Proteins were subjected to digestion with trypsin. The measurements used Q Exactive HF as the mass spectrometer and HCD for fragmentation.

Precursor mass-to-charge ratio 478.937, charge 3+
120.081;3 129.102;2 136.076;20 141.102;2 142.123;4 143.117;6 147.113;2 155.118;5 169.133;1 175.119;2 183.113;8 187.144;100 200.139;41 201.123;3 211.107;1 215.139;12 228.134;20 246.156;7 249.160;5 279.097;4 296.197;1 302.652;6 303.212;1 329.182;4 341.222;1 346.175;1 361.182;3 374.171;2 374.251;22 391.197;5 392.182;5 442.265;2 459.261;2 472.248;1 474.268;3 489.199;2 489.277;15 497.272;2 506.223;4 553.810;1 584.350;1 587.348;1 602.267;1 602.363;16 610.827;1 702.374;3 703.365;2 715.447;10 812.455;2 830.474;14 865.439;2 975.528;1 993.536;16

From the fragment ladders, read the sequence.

Precursor (3+) at m/z 478.937: neutral mass 1433.789 Da.

y series read C-terminus first; origin at water plus a proton (19.018):
y1 147.113: +128.095 = K
y2 303.212: +156.099 = R
y3 374.251: +71.039 = A
y4 489.277: +115.026 = D
y5 602.363: +113.086 = L/I
y6 715.447: +113.084 = L/I
y7 830.474: +115.027 = D
y8 993.536: +163.062 = Y
Delta (MH+ - last y): 441.26 = a stretch of undetermined residues

Series: b; read from: N-terminus; start: a proton (1.007):
b2 215.139: +214.132 = possibly L/I + T
b3 329.182: +114.043 = N
b4 442.265: +113.083 = L/I

From these steps alone: <gap 214.132>NLYDLLDARK. Each L may be isoleucine.

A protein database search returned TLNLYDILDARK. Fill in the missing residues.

214.132 Da is TL, whose residues add up to 214.132.
The peptide's calculated mass is 1433.788 Da.

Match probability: 0.99
Annotated peaks: y1 = 147.11, y2 = 303.21, y3 = 374.25, y4 = 489.28, y5 = 602.36, y6 = 715.45, y7 = 830.47, y8 = 993.54, y8^2+ = 497.27, y9^2+ = 553.81, b2 = 215.14, b3 = 329.18, b4 = 442.27, y1-H2O = 129.10, y4-NH3 = 472.25, y5-H2O = 584.35, y7-H2O = 812.46, y8-H2O = 975.53, a2 = 187.14, int. LN-CO = 200.14, int. LN = 228.13, int. YD = 279.10, int. NLY = 391.20, int. LYD = 392.18, int. NLYD = 506.22, immonium Y = 136.08